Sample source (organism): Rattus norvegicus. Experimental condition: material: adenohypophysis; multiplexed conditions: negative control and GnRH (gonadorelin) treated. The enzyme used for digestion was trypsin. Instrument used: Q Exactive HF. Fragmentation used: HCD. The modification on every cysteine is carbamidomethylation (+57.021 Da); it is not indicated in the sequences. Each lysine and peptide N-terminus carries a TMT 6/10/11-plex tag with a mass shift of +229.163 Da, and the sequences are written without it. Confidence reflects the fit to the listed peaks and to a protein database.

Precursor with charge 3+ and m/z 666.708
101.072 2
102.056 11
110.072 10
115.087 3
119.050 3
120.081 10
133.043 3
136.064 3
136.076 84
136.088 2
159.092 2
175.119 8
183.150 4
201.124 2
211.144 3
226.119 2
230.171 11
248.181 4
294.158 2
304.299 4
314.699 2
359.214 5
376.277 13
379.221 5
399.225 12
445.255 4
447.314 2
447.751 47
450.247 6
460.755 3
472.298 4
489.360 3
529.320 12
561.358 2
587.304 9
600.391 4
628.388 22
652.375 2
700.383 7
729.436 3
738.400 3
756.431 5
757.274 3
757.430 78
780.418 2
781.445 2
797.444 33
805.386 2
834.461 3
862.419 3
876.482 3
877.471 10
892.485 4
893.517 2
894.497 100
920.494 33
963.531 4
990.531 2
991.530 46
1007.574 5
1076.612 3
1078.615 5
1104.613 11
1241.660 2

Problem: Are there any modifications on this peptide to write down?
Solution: No.

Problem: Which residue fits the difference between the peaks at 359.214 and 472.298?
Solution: Observed 113.084, residue mass 113.084, matched to leucine or isoleucine (L/I).

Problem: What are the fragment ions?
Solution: 175.119 is y1; 450.247 is y3; 587.304 is y4; 294.158 is y4++; 797.444 is y6; 399.225 is y6++; 894.497 is y7; 447.751 is y7++; 1007.574 is y8; 1078.615 is y9; 359.214 is b1; 472.298 is b2; 529.320 is b3; 628.388 is b4; 757.430 is b5; 920.494 is b6; 991.530 is b7; 1104.613 is b8; 780.418 is y6-NH3; 877.471 is y7-NH3; 600.391 is a4; 729.436 is a5; 963.531 is a7; 183.150 is internal LP-CO; 211.144 is internal LP; 445.255 is internal PPLH; 101.072 is immonium Q; 102.056 is immonium E; 110.072 is immonium H; 120.081 is immonium F; 136.076 is immonium Y; 230.171 is cleaved tag

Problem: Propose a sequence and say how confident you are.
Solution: ELGVEYALPPLHFQR
Reliability: firm

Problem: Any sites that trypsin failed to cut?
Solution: Missed sites: 0.